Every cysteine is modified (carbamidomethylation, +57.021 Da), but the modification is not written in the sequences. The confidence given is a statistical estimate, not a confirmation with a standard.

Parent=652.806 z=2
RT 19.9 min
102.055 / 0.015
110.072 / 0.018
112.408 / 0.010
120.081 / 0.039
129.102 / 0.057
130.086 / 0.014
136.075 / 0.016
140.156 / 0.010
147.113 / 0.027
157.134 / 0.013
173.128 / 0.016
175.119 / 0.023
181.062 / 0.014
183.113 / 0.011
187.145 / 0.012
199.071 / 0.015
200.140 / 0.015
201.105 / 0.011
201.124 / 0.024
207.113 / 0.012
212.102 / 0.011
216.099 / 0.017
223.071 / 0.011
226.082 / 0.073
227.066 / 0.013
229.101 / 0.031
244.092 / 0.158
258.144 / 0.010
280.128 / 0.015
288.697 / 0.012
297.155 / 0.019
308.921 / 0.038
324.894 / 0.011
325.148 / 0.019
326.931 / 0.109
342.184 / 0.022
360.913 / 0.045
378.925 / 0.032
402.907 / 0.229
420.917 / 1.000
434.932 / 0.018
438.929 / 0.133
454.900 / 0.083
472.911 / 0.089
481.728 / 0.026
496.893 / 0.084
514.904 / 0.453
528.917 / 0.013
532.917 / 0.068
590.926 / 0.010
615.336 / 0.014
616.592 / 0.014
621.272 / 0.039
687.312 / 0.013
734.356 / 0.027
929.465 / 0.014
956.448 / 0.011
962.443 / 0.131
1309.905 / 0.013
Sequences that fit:
1. ENVPMISEEEK (99%)
Modifications: none; Source protein: Ribosomal protein L22 (H312_00889, A0A059F431); Organism: Anncaliia algerae; Precursor neutral mass: 1303.597 Da; Order not shown by the fragments: E1-N2, P4-M5, S7-E10
Annotation:
102.055 / 0.015 "a1+"
110.072 / 0.018 "none"
112.408 / 0.010 "none"
120.081 / 0.039 "none"
129.102 / 0.057 "y1-H2O+"
130.086 / 0.014 "y1-NH3+"
136.075 / 0.016 "none"
140.156 / 0.010 "none"
147.113 / 0.027 "y1+"
157.134 / 0.013 "none"
173.128 / 0.016 "none"
175.119 / 0.023 "none"
181.062 / 0.014 "none"
183.113 / 0.011 "none"
187.145 / 0.012 "none"
199.071 / 0.015 "none"
200.140 / 0.015 "none"
201.105 / 0.011 "none"
201.124 / 0.024 "none"
207.113 / 0.012 "none"
212.102 / 0.011 "none"
216.099 / 0.017 "a2+"
223.071 / 0.011 "none"
226.082 / 0.073 "b2-H2O+"
227.066 / 0.013 "b2-NH3+"
229.101 / 0.031 "none"
244.092 / 0.158 "b2+"
258.144 / 0.010 "y2-H2O+"
280.128 / 0.015 "none"
288.697 / 0.012 "none"
297.155 / 0.019 "none"
308.921 / 0.038 "none"
324.894 / 0.011 "none"
325.148 / 0.019 "b3-H2O+"
326.931 / 0.109 "none"
342.184 / 0.022 "none"
360.913 / 0.045 "none"
378.925 / 0.032 "none"
402.907 / 0.229 "none"
420.917 / 1.000 "none"
434.932 / 0.018 "none"
438.929 / 0.133 "none"
454.900 / 0.083 "none"
472.911 / 0.089 "none"
481.728 / 0.026 "y8++"
496.893 / 0.084 "none"
514.904 / 0.453 "none"
528.917 / 0.013 "none"
532.917 / 0.068 "none"
590.926 / 0.010 "none"
615.336 / 0.014 "none"
616.592 / 0.014 "none"
621.272 / 0.039 "y5+"
687.312 / 0.013 "none"
734.356 / 0.027 "y6+"
929.465 / 0.014 "none"
956.448 / 0.011 "none"
962.443 / 0.131 "y8+"
1309.905 / 0.013 "none"

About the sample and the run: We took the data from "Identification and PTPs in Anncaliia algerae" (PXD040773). The origin of the sample is Anncaliia algerae. Protease for the digest: trypsin. Acquisition: HCD on Q Exactive HF.